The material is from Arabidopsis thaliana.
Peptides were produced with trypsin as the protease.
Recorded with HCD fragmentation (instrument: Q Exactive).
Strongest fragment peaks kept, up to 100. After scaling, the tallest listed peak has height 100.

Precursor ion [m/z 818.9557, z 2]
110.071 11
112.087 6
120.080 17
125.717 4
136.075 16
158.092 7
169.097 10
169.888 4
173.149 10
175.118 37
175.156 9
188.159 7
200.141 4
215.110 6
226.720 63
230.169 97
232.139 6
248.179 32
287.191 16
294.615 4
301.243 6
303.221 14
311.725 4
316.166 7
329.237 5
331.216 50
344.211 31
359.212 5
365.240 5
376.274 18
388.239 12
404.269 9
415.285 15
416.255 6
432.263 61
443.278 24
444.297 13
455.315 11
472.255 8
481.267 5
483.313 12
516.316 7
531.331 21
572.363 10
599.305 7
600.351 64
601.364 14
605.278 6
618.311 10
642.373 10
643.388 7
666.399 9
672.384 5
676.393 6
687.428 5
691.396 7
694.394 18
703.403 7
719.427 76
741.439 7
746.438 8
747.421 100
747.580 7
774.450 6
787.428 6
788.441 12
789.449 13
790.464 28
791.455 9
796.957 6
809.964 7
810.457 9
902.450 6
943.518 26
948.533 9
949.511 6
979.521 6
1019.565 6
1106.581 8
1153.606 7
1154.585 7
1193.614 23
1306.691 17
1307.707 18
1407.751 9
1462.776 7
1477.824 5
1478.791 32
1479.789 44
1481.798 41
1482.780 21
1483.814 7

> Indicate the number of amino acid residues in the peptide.
Residue count: 13.

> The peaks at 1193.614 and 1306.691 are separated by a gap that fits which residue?
The peaks are 113.077 apart, matching leucine or isoleucine (L/I) with residue mass 113.084.

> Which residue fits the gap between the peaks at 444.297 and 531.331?
The observed gap, 87.034, agrees with the residue mass of serine (S), 87.032.

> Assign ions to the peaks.
112.087,imm R-NH3
136.075,imm Y
158.092,y1-NH3
175.118,y1
215.110,y2-NH3
230.169,whole tag
232.139,y2
303.221,a1
331.216,b1
416.255,y4
444.297,b2
472.255,y9(2+)
531.331,b3
599.305,internal-PTSLEA
666.399,a4
676.393,b4-H2O
694.394,b4
791.455,b5
809.964,precursor-H2O(2+)
810.457,precursor-H2O(2+) M+1
943.518,y9
979.521,b7
1106.581,y10
1193.614,y11
1306.691,y12
1307.707,y12 M+1
1462.776,b12

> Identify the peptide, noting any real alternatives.
1. (+229.16)-TISYPTSLEALGR | 99%

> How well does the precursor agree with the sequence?
Since the calculated m/z is 818.9590, the error works out to -4.0 ppm.

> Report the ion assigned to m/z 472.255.
Ion: y9(2+). m/z: 472.255. Corresponds to the last 9 residues (PTSLEALGR), charge 2+.

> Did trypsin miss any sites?
No.